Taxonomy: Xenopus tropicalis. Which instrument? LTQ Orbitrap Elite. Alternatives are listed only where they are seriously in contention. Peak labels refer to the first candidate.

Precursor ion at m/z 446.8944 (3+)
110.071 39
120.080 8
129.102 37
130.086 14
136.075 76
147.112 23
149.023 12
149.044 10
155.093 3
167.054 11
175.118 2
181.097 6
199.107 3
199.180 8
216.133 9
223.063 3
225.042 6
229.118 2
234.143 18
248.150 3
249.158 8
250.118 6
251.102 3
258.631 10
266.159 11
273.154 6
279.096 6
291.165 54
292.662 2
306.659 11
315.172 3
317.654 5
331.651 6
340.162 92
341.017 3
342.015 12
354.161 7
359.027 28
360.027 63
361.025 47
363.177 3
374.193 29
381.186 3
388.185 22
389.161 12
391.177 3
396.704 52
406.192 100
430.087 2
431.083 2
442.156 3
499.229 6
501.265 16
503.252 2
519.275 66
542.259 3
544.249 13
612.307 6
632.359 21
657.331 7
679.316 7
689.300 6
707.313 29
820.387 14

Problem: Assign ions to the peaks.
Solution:
147.11  y1+ +K
234.14  y2+ +S
291.17  y3+ +G
406.19  y4+ +N[Deamidated]
519.28  y5+ +I
632.36  y6+ +I
266.16  b2+ +HK
381.19  b3+ +D
544.25  b4+ +Y
707.31  b5+ +Y
354.16  b5++
820.39  b6+ +I
129.10  y1-H2O+
130.09  y1-NH3+
216.13  y2-H2O+
273.15  y3-H2O+
388.19  y4-H2O+
389.16  y4-NH3+
501.27  y5-H2O+
248.15  b2-H2O+
363.18  b3-H2O+
689.30  b5-H2O+
679.32  a5+
229.12  internal-IN[Deamidated]
251.10  internal-DY-CO
279.10  internal-DY
442.16  internal-DYY
110.07  imm. H
136.08  imm. Y

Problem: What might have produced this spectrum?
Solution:
1. HKDYYIIN[Deamidated]GSK [99%]

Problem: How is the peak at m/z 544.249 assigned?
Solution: For m/z 544.249, the assignment is b4+: the first 4 residues (HKDY), charge 1+.